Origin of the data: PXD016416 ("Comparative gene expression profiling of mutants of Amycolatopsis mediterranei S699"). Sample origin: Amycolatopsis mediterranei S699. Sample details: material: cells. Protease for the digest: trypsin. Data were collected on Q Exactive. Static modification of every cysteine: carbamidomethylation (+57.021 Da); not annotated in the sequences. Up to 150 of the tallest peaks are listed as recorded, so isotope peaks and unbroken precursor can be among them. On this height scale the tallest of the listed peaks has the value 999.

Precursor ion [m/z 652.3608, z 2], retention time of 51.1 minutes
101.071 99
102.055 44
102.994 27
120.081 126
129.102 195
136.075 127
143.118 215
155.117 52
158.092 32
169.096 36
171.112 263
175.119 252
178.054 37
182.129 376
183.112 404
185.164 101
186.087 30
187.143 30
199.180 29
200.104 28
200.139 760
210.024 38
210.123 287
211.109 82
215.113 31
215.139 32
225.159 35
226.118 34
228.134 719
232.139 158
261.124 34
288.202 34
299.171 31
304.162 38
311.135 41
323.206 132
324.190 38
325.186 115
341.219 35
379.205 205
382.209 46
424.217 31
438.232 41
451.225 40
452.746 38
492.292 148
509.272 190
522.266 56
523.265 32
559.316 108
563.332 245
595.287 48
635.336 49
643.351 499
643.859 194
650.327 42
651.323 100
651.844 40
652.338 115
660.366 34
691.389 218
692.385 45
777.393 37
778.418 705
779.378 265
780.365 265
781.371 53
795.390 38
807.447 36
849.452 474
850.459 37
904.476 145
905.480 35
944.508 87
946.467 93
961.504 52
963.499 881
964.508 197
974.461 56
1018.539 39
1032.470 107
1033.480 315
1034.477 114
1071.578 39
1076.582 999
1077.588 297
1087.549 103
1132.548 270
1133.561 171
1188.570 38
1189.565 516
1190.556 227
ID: QVINASQALFGR, high
PTMs: none | Calculated mass: 1302.7044 Da | Mass error: +2.0 ppm | Matched intensity: 58% | Precursor neutral mass: 1302.707 Da
Peak annotations:
* 175.119 = y1+
* 232.139 = y2+
* 379.205 = y3+
* 492.292 = y4+
* 563.332 = y5+
* 691.389 = y6+
* 778.418 = y7+
* 849.452 = y8+
* 963.499 = y9+
* 1076.582 = y10+
* 228.134 = b2+
* 341.219 = b3+
* 158.092 = y1-NH3+
* 215.113 = y2-NH3+
* 946.467 = y9-NH3+
* 210.123 = b2-H2O+
* 211.109 = b2-NH3+
* 323.206 = b3-H2O+
* 324.190 = b3-NH3+
* 438.232 = b4-NH3+
* 509.272 = b5-NH3+
* 795.390 = b8-NH3+
* 101.071 = a1+
* 200.139 = a2+
* 643.351 = precursor-H2O++
* 186.087 = internal-NA
* 200.104 = internal-QA
* 299.171 = internal-INA
* 120.081 = immonium F
* 643.859 = precursor-H2O++ M+1
* 692.385 = y6+ M+1
* 850.459 = y8+ M+1
* 964.508 = y9+ M+1
* 1077.588 = y10+ M+1